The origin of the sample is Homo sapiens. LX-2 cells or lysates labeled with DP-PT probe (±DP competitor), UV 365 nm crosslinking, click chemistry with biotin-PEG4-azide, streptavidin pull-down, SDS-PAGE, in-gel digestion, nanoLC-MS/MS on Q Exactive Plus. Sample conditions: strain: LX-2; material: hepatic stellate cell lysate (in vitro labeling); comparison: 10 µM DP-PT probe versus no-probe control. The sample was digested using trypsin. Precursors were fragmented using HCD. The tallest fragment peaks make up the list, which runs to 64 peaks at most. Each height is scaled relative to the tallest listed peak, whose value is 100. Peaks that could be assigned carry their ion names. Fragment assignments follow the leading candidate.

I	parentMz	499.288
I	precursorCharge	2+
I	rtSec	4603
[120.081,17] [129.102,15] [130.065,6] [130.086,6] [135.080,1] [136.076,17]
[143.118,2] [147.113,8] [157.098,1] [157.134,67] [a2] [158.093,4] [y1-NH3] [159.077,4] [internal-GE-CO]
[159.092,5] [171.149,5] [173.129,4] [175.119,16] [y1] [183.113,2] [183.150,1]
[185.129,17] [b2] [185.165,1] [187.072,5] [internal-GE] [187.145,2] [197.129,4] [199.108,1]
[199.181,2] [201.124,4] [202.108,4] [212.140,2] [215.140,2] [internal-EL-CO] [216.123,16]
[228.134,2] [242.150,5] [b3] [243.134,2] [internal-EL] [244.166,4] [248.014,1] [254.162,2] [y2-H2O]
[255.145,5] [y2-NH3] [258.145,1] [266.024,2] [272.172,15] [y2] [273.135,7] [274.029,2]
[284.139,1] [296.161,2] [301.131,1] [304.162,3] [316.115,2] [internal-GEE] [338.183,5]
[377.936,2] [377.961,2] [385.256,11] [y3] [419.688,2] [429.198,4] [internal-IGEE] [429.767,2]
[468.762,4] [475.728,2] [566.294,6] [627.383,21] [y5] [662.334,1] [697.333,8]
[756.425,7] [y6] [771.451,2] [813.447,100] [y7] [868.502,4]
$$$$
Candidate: AIGEELLPR (prob. 0.99)
Modified residues: none
Molecular formula: C44H76N12O14
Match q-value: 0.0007
From protein: Huntingtin-interacting protein 1 (HIP1, O00291)
Protein positions: 762-770
Precursor neutral mass: 996.561 Da